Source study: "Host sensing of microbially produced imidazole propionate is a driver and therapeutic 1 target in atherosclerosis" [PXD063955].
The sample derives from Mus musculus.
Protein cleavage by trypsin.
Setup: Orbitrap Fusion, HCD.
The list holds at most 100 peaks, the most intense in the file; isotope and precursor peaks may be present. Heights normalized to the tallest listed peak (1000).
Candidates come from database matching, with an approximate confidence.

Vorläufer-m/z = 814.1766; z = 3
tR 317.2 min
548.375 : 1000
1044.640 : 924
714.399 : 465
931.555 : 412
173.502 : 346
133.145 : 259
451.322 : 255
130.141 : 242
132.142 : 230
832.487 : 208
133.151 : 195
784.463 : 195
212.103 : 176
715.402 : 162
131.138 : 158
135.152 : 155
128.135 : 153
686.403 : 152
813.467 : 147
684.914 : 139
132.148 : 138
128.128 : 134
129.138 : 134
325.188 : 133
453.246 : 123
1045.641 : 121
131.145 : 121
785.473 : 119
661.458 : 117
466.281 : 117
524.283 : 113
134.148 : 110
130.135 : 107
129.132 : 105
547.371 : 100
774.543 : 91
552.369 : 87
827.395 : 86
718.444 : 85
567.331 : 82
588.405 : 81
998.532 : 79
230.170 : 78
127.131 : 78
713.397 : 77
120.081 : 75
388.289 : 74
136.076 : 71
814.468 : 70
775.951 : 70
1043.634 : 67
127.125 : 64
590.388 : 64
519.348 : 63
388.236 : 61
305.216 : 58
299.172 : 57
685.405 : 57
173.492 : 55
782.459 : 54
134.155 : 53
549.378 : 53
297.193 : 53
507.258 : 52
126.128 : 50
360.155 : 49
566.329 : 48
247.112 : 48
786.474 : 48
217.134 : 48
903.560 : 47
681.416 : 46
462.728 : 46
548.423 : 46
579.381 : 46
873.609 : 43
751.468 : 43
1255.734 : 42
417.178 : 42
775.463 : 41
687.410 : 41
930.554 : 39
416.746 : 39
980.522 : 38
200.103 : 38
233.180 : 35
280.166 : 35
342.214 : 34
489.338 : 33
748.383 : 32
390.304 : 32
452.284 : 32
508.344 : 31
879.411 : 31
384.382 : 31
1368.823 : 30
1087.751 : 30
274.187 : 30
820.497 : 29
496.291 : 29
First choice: (tmtpro)-TIAQGGVLPNIQAVLLPK(tmtpro)
Confidence: almost certain, 99%
Formula: C100[13C]14H196N24[15N]4O29 | Calculated mass: 2439.5074 Da | Mass error: +0.2 ppm | Share of listed intensity explained: 59% | Backbone bonds with an ion: 14 of 17 | Precursor neutral mass: 2439.508 Da
Labelled peaks:
126.128 → reporter ion
127.125 → reporter ion
127.131 → reporter ion
128.128 → reporter ion
128.135 → reporter ion
129.132 → reporter ion
129.138 → reporter ion
130.135 → reporter ion
130.141 → reporter ion
131.138 → reporter ion
131.145 → reporter ion
132.142 → reporter ion
132.148 → reporter ion
133.145 → reporter ion
133.151 → reporter ion
134.148 → reporter ion
134.155 → reporter ion
135.152 → reporter ion
299.172 → int. QAV
305.216 → cleaved tag
325.188 → int. LPN
451.322 → y1
453.246 → int. PNIQ
519.348 → b2
524.283 → int. PNIQA
548.375 → y2
549.378 → y2 13C
590.388 → b3
661.458 → y3
718.444 → b4
774.543 → y4
775.463 → b5
832.487 → b6
873.609 → y5
903.560 → a7
931.555 → b7
1044.640 → b8
1045.641 → b8 13C
1255.734 → b10
1368.823 → b11